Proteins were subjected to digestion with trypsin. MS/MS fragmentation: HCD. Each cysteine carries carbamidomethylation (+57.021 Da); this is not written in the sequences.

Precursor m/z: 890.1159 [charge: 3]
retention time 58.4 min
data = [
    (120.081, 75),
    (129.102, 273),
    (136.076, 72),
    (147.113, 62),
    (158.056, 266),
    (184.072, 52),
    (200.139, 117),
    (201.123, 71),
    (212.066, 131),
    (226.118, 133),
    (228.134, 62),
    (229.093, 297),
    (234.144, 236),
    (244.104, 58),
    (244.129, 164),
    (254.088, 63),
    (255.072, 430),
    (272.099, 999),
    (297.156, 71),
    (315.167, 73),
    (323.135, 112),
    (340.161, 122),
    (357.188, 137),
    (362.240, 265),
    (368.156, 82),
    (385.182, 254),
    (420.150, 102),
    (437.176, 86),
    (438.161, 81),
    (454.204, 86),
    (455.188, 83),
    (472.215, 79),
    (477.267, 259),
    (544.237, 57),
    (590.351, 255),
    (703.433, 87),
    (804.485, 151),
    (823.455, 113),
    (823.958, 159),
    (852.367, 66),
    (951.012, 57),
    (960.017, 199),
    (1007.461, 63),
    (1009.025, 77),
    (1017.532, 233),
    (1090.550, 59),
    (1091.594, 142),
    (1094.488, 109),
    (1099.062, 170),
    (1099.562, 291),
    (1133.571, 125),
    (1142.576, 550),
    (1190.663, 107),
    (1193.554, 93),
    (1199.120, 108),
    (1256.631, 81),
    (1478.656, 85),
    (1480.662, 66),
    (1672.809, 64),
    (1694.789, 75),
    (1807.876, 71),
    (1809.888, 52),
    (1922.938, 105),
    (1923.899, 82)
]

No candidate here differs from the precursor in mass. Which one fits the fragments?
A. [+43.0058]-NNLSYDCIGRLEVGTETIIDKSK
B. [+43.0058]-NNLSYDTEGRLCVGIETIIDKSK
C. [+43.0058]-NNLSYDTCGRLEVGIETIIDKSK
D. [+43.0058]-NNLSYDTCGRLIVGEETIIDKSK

A fits best. Ion types: b and y; matched: 20 for A, 16 for B, 16 for C and 16 for D.

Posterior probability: 99%
Peak labels: 147.113 y1, 234.144 y2, 362.240 y3, 477.267 y4, 590.351 y5, 703.433 y6, 804.485 y7, 1091.594 y10, 1190.663 y11, 823.455 y15(2+), 960.017 y17(2+), 1017.532 y18(2+), 1099.062 y19(2+), 1142.576 y20(2+), 1199.120 y21(2+), 158.056 b1, 272.099 b2, 385.182 b3, 472.215 b4, 1478.656 b12, 129.102 y1-18, 951.012 y17-18(2+), 1009.025 y18-17(2+), 1090.550 y19-17(2+), 1133.571 y20-18(2+), 254.088 b2-18, 255.072 b2-17, 368.156 b3-17, 454.204 b4-18, 455.188 b4-17, 244.104 a2, 357.188 a3, 200.139 int. NL-28, 201.123 int. LS, 228.134 int. NL, 244.129 int. DK, 297.156 int. NLS-18, 315.167 int. NLS, 136.076 immonium Y, 823.958 y15(2+)+i, 1099.562 y19(2+)+i